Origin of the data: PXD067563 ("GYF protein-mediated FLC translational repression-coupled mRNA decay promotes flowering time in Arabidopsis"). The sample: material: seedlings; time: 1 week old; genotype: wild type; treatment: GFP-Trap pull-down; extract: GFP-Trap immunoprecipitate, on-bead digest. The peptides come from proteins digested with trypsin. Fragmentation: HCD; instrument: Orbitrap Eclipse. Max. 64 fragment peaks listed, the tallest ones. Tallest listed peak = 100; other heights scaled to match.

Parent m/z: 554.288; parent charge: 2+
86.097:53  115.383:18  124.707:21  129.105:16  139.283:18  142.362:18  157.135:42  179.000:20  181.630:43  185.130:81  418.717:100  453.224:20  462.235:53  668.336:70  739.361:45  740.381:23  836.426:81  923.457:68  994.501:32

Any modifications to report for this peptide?
None to report.

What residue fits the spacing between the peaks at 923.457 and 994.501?
Subtraction gives 71.044, which matches the residue mass of alanine (A) (71.037).

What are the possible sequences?
LASPAFSEASK
Match confidence: 0.99
Lower-ranked matches: none close

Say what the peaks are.
668.336 is y6; 739.361 is y7; 836.426 is y8; 418.717 is y8++; 923.457 is y9; 462.235 is y9++; 994.501 is y10; 185.130 is b2; 129.105 is y1-H2O; 453.224 is y9-H2O++; 157.135 is a2; 86.097 is immonium L/I